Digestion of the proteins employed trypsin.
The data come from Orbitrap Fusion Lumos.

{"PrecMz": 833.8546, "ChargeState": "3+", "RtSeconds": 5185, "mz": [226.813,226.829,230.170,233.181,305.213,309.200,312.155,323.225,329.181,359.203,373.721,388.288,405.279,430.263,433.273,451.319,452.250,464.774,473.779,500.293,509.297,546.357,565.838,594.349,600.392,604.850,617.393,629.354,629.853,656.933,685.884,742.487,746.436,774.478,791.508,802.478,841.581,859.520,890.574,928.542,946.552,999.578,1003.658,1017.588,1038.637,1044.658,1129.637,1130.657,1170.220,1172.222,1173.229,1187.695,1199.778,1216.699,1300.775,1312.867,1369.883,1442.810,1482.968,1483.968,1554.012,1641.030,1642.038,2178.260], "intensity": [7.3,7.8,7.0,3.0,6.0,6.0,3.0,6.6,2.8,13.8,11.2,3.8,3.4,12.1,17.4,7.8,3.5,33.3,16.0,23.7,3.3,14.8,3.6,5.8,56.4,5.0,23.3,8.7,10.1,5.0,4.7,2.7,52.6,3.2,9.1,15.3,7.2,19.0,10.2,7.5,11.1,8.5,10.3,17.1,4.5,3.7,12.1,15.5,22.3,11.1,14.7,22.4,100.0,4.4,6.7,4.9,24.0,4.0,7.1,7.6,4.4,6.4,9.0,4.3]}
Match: (+304.21)-QLAEISALGLPVIVK(+304.21)PSR
Reliability: 99%
Calculated mass: 2498.5445 Da; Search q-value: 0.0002; Precursor neutral mass: 2498.542 Da
Interpreted peaks: whole tag at 305.213, internal SALG at 329.181, y3 at 359.203, a1 at 405.279, b1 at 433.273, b2 at 546.357, y8(2+) at 600.392, b3 at 617.393, y9(2+) at 656.933, b4 at 746.436, y4-NH3 at 774.478, y4 at 791.508, internal PVIVK(+304.21) at 841.581, b5 at 859.520, y5 at 890.574, b6-H2O at 928.542, b6 at 946.552, b7-H2O at 999.578, y6 at 1003.658, b7 at 1017.588, b9 at 1187.695, y8 at 1199.778, b10 at 1300.775, y9 at 1312.867, y10 at 1369.883, y11 at 1482.968, y11+i at 1483.968, y12 at 1554.012, y13 at 1641.030, y13+i at 1642.038